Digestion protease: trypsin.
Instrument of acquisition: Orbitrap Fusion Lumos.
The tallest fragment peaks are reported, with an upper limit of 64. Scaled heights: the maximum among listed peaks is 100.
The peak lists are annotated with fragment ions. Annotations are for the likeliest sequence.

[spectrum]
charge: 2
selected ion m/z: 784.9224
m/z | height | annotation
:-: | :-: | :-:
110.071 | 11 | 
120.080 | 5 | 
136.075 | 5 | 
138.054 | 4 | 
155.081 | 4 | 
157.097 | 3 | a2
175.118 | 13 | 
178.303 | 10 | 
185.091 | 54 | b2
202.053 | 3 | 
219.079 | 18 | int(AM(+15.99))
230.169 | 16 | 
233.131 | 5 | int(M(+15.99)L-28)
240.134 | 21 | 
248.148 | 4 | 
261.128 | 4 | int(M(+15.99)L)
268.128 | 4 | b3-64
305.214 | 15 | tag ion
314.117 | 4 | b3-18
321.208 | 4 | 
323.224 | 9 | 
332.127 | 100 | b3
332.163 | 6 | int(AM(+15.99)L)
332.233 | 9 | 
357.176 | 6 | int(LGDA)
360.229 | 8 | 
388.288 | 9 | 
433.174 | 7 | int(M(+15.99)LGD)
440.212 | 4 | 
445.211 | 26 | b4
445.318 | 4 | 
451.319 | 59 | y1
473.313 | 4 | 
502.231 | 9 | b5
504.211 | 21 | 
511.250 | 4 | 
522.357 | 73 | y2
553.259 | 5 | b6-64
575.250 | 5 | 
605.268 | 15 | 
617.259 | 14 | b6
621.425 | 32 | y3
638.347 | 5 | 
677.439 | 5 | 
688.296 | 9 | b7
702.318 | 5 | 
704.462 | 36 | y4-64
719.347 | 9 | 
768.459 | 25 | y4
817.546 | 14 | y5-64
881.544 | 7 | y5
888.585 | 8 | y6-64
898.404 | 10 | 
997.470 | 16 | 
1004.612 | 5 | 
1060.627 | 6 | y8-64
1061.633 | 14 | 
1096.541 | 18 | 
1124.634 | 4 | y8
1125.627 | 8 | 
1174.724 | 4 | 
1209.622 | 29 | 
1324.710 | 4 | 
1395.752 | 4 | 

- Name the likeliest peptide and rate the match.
  (+42.01)-AAM(+15.99)LGDAIM(+15.99)VAK(+304.21), probability 0.99

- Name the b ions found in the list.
  b2, b3, b4, b5, b6 and b7.

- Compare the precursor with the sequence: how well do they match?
  Against the calculated m/z of 784.9210, the error is +1.8 ppm.

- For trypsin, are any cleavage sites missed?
  No missed sites.

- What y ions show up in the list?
  y1, y2, y3, y4, y5 and y8.